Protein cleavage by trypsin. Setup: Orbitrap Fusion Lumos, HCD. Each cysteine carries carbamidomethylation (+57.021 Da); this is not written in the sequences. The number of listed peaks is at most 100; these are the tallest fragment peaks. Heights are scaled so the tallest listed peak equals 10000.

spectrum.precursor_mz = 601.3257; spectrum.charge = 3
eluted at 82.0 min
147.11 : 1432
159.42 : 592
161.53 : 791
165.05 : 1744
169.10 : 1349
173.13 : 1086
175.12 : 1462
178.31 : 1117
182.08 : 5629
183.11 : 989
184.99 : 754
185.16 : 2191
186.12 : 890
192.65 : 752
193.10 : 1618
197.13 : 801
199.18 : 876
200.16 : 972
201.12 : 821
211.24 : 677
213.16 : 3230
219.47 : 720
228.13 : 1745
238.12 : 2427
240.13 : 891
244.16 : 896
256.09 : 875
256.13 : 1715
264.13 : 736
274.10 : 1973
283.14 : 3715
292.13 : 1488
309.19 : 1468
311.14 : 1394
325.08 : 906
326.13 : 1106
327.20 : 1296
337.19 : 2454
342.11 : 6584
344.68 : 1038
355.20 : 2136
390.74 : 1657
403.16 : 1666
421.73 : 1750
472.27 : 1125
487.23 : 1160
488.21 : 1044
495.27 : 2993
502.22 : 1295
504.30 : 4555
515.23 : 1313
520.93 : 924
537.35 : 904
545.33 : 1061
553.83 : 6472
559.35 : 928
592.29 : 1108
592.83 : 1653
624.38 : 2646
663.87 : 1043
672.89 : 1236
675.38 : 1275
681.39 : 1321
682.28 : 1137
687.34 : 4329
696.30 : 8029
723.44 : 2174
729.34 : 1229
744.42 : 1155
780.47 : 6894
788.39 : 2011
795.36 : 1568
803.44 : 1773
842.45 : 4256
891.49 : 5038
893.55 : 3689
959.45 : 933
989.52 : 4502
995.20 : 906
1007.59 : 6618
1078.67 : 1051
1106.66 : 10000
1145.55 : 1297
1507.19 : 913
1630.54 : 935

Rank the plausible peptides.
1) RPLVASVGLNVPASVCY - 99%

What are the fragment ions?
182.08 y_1, 342.11 y_2, 696.30 y_6, 795.36 y_7, 537.35 b_5, 624.38 b_6, 723.44 b_7, 780.47 b_8, 390.74 b_8 2+, 893.55 b_9, 1007.59 b_10, 504.30 b_10 2+, 1106.66 b_11, 553.83 b_11 2+, 681.39 b_14 2+, 175.12 b_3-H2O 2+, 1078.67 a_11, 169.10 internal PA, 185.16 internal LV-CO, 197.13 internal VP, 213.16 internal LV, 228.13 internal LN, 238.12 internal PAS-H2O, 256.13 internal PAS, 327.20 internal LNV, 355.20 internal VPAS, 515.23 internal PASVC

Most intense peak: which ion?
That's b_11 at m/z 1106.66, in other words the first 11 residues (RPLVASVGLNV), charge 1+.